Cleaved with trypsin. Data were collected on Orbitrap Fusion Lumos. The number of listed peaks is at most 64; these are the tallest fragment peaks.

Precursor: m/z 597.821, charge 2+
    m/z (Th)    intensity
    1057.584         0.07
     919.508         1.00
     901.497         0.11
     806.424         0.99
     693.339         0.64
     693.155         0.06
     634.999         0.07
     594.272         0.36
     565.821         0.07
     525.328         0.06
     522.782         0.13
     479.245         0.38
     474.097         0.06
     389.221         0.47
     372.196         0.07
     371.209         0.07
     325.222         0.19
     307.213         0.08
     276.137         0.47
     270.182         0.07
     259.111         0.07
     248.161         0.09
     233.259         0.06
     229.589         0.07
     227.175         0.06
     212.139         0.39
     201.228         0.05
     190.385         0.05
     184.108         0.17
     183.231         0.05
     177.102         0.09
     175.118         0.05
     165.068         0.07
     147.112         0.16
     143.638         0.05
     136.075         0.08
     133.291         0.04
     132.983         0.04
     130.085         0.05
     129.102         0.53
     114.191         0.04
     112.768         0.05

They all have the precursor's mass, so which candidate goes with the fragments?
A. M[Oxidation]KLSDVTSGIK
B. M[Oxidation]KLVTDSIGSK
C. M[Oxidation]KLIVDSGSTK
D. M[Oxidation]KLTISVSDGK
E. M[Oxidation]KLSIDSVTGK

Final answer: C, M[Oxidation]KLIVDSGSTK. Match counts for b and y ions: 5 for A, 5 for B, 9 for C, 5 for D and 5 for E.

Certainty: 99%
Annotation: 129.102 (y1-H2O); 130.085 (y1-NH3); 147.112 (y1); 212.139 (b2-CH4SO); 227.175 (internal-LI); 248.161 (y2); 259.111 (b2-NH3); 276.137 (b2); 325.222 (b3-CH4SO); 371.209 (b3-H2O); 372.196 (b3-NH3); 389.221 (b3); 479.245 (y5); 565.821 (prec-CH4SO(2+)); 594.272 (y6); 693.339 (y7); 806.424 (y8); 901.497 (y9-H2O); 919.508 (y9)